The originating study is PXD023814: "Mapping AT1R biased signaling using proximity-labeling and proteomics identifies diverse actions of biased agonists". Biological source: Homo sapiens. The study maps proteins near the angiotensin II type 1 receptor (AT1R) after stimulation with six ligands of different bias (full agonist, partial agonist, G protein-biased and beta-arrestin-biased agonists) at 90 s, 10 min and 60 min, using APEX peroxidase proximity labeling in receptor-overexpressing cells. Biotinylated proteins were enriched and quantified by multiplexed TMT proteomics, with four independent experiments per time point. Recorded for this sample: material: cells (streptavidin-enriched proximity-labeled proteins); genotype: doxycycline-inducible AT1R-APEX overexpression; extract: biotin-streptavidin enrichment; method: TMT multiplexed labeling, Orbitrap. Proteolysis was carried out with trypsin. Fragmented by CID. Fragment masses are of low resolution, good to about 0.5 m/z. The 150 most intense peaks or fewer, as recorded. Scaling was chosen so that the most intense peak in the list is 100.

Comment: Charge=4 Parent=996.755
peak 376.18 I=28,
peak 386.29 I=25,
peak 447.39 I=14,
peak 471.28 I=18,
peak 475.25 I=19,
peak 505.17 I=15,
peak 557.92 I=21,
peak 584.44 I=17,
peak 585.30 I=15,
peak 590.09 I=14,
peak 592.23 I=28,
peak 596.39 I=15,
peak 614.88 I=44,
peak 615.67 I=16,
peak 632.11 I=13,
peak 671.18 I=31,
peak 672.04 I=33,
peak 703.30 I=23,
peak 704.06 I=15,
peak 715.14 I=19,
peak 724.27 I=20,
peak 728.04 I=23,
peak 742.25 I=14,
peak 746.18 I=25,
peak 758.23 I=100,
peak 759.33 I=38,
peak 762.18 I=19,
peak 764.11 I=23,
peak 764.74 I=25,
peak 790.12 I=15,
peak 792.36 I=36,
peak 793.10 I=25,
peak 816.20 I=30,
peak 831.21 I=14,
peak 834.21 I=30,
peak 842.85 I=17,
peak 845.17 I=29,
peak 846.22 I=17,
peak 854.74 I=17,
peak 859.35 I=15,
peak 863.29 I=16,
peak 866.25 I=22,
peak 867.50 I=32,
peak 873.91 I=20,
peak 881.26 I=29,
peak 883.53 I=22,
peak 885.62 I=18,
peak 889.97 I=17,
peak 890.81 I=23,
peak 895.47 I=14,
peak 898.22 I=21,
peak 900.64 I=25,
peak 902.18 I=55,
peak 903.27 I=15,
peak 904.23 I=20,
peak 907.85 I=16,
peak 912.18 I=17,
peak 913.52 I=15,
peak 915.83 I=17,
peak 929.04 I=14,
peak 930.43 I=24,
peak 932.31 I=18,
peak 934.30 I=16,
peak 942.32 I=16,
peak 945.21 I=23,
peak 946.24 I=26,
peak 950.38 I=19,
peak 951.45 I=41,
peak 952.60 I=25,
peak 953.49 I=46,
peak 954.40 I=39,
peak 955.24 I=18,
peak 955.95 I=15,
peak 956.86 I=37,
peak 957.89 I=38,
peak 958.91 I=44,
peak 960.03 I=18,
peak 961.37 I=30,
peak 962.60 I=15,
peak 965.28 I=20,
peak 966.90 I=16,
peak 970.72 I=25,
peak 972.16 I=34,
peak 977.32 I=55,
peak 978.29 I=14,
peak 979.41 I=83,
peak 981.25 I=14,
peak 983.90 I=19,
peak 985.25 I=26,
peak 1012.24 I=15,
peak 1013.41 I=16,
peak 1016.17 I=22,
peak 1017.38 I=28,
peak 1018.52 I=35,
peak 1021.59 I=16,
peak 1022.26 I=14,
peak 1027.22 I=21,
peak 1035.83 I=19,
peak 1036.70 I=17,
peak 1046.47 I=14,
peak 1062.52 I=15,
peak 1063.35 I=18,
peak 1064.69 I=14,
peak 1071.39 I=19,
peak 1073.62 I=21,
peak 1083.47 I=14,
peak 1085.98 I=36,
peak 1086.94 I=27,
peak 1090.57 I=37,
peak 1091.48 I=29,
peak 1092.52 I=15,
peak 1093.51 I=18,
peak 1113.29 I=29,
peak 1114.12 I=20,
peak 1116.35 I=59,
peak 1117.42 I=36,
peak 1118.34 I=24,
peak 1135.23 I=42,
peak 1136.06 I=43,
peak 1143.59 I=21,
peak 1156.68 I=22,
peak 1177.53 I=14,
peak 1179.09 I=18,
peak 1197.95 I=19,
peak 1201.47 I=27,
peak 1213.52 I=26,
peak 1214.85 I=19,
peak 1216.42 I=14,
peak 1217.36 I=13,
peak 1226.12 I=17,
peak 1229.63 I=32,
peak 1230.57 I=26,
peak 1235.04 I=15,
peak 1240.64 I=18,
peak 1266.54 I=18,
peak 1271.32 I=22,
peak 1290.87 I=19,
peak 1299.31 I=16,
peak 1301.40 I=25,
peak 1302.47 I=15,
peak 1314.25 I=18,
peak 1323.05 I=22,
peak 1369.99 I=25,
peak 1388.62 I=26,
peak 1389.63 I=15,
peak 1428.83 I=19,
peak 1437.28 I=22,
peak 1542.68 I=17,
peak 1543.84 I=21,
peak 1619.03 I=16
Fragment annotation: y3 +YHR 475.25; y4 +D 590.09; y5 +L 703.30; y6 +Q 831.21; y7 +A 902.18; y8 +D 1017.38; y9 +V 1116.35; y10 +L 1229.63; y16++ 907.85; y17++ +Q 972.16; b7 977.32; b9++ +HN 614.88; b10++ +L 671.18; b12++ +LE 792.36; b15++ +TDI 956.86; b16++ +E 1021.59; b17++ +Q 1085.98; b18++ +V 1135.23; b21++ +SQL 1299.31; y7 13C 903.27; b7 13C 978.29; y9 13C 1117.42; y10 13C 1230.57
Ranking:
1) (tmt)-EVAETSMHNLLETDIEQVSQLSALVDAQLDYHR (0.99)
Molecular formula: C168[13C]4H276N45[15N]O60S
Bonds covered: 17 of 32
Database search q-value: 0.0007
Protein: Endophilin-A2 (SH3GL1, Q99961)
Species: Homo sapiens
Residues whose order the peaks leave open: E1-M7, H8-N9, L11-E12, T13-I15, S19-L21, S22-A23, Y31-R33